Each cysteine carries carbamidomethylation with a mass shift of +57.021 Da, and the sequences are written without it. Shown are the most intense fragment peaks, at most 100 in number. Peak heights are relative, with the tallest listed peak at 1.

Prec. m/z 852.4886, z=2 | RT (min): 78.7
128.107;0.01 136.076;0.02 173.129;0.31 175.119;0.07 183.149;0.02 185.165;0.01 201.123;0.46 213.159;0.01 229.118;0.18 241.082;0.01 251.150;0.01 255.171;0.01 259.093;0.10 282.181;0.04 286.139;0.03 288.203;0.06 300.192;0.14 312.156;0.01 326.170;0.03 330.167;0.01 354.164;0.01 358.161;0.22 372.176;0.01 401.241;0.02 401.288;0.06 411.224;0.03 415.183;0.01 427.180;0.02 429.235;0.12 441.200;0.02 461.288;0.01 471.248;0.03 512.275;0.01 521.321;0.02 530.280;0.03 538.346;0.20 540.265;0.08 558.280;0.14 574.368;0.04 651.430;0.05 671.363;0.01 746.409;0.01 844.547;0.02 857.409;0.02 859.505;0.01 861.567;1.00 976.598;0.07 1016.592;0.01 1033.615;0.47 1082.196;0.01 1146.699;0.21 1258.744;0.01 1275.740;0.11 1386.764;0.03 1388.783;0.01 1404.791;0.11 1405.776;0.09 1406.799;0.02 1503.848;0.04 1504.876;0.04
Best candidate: SIVEEIGDPLIHIIR, confident, 99%
Molecular formula: C77H130N20O23; Calculated monoisotopic mass: 1702.9618 Da; Error: +0.5 ppm; Bond coverage: 12 of 14; Measured neutral mass: 1702.963 Da; Order not shown by the fragments: S1-I2, P9-L10
Peaks accounted for:
175.119,y1
288.203,y2
401.288,y3
538.346,y4
651.430,y5
861.567,y7
976.598,y8
1033.615,y9
1146.699,y10
1275.740,y11
1404.791,y12
1503.848,y13
201.123,b2
300.192,b3
429.235,b4
558.280,b5
671.363,b6
521.321,y4-NH3
844.547,y7-NH3
1016.592,y9-NH3
1386.764,y12-H2O
282.181,b3-H2O
411.224,b4-H2O
540.265,b5-H2O
173.129,a2
401.241,a4
530.280,a5
185.165,internal-IV-CO
213.159,internal-IV
229.118,internal-VE
241.082,internal-EE-H2O
251.150,internal-IH
259.093,internal-EE
286.139,internal-IGD
326.170,internal-DPL
354.164,internal-EEI-H2O
358.161,internal-VEE
372.176,internal-EEI
415.183,internal-EIGD
461.288,internal-PLIH
471.248,internal-IVEE
574.368,internal-PLIHI

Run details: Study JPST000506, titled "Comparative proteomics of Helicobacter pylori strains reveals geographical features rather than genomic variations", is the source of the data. Protease: trypsin.